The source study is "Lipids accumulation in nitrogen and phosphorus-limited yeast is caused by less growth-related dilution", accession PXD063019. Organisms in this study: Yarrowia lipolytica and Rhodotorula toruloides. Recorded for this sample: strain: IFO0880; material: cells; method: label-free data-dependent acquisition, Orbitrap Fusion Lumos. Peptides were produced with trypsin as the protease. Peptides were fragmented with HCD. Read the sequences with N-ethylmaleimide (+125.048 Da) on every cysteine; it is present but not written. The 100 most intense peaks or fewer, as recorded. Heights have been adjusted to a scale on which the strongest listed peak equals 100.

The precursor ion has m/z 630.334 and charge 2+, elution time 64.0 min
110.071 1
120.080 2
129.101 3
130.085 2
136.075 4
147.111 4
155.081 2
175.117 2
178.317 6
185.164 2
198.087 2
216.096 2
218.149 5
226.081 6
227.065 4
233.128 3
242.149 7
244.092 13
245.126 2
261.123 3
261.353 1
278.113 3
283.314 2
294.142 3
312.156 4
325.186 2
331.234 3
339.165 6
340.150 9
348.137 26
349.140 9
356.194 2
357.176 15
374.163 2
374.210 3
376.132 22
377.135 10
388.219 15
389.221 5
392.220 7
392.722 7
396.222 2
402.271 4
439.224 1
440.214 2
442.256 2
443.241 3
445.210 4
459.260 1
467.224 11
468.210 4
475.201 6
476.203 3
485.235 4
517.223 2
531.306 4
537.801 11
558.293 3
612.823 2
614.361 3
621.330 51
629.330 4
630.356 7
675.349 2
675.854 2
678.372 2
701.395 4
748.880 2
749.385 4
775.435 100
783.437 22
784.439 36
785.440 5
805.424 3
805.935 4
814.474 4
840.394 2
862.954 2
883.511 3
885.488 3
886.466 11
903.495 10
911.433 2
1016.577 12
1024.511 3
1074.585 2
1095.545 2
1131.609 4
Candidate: QDLQPFEALAK (prob. 0.99)
Mods: none
Matched intensity: 56%
Precursor neutral mass: 1258.653 Da
Residues the ladder does not order: none
Assigned peaks: 120.080 [Imm-F], 129.101 [y1-H2O], 130.085 [y1-NH3], 147.111 [y1], 216.096 [a2], 218.149 [y2], 226.081 [b2-H2O], 227.065 [b2-NH3], 242.149 [internal LQ], 244.092 [b2], 245.126 [internal PF], 331.234 [y3], 339.165 [b3-H2O], 340.150 [b3-NH3], 357.176 [b3], 388.219 [y7++], 402.271 [y4], 443.241 [y8-H2O++], 445.210 [internal PFEA], 467.224 [b4-H2O], 468.210 [b4-NH3], 485.235 [b4], 531.306 [y5], 558.293 [internal PFEAL], 621.330 [precursor-H2O++], 629.330 [internal PFEALA], 678.372 [y6], 775.435 [y7], 840.394 [b7-H2O], 885.488 [y8-H2O], 886.466 [y8-NH3], 903.495 [y8], 911.433 [b8-H2O], 1016.577 [y9], 1024.511 [b9-H2O], 1095.545 [b10-H2O], 1131.609 [y10]